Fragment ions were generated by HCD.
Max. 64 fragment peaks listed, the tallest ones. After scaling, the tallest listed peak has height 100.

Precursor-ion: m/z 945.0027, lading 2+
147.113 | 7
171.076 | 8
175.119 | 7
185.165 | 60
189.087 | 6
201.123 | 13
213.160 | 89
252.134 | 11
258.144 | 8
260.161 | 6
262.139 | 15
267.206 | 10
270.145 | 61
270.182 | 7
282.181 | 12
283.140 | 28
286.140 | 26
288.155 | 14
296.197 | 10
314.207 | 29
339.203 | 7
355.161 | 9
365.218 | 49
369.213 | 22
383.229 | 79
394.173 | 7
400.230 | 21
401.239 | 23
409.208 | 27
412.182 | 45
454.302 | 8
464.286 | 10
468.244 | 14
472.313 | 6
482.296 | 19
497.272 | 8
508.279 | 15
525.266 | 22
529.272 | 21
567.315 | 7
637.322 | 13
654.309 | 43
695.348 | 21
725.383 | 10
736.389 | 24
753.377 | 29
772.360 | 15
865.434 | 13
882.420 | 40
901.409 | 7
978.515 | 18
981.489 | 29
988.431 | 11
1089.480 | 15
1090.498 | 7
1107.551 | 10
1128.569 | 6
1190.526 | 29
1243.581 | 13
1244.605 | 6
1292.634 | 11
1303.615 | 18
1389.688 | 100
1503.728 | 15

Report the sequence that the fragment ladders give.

The 2+ precursor at m/z 945.0027 corresponds to a neutral mass of 1887.991 Da.

y ions read from the C-terminal end; the starting point is water plus a proton (19.018):
y1 147.113: +128.095 = K
y2 262.139: +115.026 = D
y3 409.208: +147.069 = F
y4 508.279: +99.071 = V
y5 637.322: +129.043 = E
y6 736.389: +99.067 = V
y7 865.434: +129.045 = E
y8 978.515: +113.081 = L/I
y9 1107.551: +129.036 = E
y11 1292.634: +185.083 = a gap that fits A + N, or G + Q (order open)
y12 1389.688: +97.054 = P
From the last y ion to the whole peptide (MH+): 499.31 = a gap that this step does not resolve

b series read N-terminus first; origin at a proton (1.007):
b2 213.160: +212.153 = a gap that fits L/I + V (order open)
b3 314.207: +101.047 = T
b4 401.239: +87.032 = S

From b 401.239, y 1389.688 and the neutral mass: 99.08 = V

Putting the steps together: [212.153 Da]TSVP[185.083 Da]ELEVEVFDK. This is not a full sequence. I and L are not distinguished.

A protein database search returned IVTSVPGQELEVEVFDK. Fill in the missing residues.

IV accounts for the 212.153 gap (calc. 212.152).
GQ accounts for the 185.083 gap (calc. 185.080).
Whole peptide: calculated 1887.983 Da, measured 1887.991.

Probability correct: 0.99
Matched peaks: 147.113 [y(1)]; 262.139 [y(2)]; 409.208 [y(3)]; 508.279 [y(4)]; 637.322 [y(5)]; 736.389 [y(6)]; 865.434 [y(7)]; 978.515 [y(8)]; 1107.551 [y(9)]; 1292.634 [y(11)]; 1389.688 [y(12)]; 695.348 [y(12)^2]; 213.160 [b(2)]; 314.207 [b(3)]; 401.239 [b(4)]; 296.197 [b(3)-H2O]; 383.229 [b(4)-H2O]; 482.296 [b(5)-H2O]; 185.165 [a(2)]; 171.076 [int TS-H2O]; 189.087 [int TS]; 201.123 [int VT]; 270.145 [int VTS-H2O]; 283.140 [int PGQ]; 288.155 [int VTS]; 412.182 [int PGQE]; 525.266 [int PGQEL]; 654.309 [int PGQELE]